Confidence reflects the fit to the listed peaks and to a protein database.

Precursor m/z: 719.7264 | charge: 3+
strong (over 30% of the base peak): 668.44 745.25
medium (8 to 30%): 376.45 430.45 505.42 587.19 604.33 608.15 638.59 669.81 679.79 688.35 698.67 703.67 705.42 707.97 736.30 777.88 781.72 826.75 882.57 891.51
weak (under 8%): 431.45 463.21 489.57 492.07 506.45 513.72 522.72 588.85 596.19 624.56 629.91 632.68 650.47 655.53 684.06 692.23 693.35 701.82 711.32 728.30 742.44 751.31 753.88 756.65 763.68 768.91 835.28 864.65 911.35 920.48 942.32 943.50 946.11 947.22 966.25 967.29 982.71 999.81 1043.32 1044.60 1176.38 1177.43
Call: [TMT6plex]-TVPQSSLTM[Oxidation]GQLYEK[TMT6plex] at M+1 - 0.65 or [TMT6plex]-TVPQ[Deamidated]SSLTM[Oxidation]GQLYEK[TMT6plex] - 0.10 or [TMT6plex]-TVPQSSLTM[Oxidation]GQ[Deamidated]LYEK[TMT6plex] - 0.05
Measured neutral mass: 2156.157 Da (M+1 peak)
Peak annotations under the best match:
mz,ion
376.45,y1
430.45,b2
431.45,b2 M+1
505.42,y2
506.45,y2 M+1
587.19,b9-H2O^2+
608.15,y8^2+
624.56,b10^2+
638.59,b4-NH3
650.47,y3-H2O
655.53,b4
668.44,y3
688.35,b11^2+
707.97,y10^2+
736.30,b12-H2O^2+
745.25,b12^2+
781.72,y4
826.75,b13^2+

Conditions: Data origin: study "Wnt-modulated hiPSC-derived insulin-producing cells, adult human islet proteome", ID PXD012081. The material is from Homo sapiens. The sample: run type: fraction series; material: hiPSC-derived pancreatic endocrine cells and adult pancreatic islets (mixed in TMT pool); extract: basic pH reversed-phase peptide fraction. The proteins had been digested by trypsin. Instrument: Orbitrap Fusion (fragmentation by CID). Fragment tolerance: 0.5 m/z.